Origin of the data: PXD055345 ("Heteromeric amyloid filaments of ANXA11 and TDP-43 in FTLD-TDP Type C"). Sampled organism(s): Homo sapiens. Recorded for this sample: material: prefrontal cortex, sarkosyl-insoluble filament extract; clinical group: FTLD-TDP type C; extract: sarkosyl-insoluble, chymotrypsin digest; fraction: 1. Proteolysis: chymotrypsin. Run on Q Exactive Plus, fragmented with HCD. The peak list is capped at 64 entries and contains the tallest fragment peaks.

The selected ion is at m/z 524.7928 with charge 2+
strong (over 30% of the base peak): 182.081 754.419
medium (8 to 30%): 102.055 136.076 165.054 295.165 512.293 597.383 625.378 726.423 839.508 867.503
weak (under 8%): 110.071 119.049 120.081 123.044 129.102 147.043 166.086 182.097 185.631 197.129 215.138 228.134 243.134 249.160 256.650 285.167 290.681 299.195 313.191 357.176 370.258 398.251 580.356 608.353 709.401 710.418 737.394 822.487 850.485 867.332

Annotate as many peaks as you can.
182.081 (y1+); 295.165 (y2+); 285.167 (b2+); 398.251 (b3+); 512.293 (b4+); 256.650 (b4++); 625.378 (b5+); 313.191 (b5++); 754.419 (b6+); 867.503 (b7+); 608.353 (b5-NH3+); 737.394 (b6-NH3+); 370.258 (a3+); 597.383 (a5+); 726.423 (a6+); 839.508 (a7+); 215.138 (int LE-CO); 228.134 (int IN); 243.134 (int LE); 357.176 (int NLE); 102.055 (Imm-E); 136.076 (Imm-Y)

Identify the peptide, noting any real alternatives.
RQINLELY
Certainty: almost certain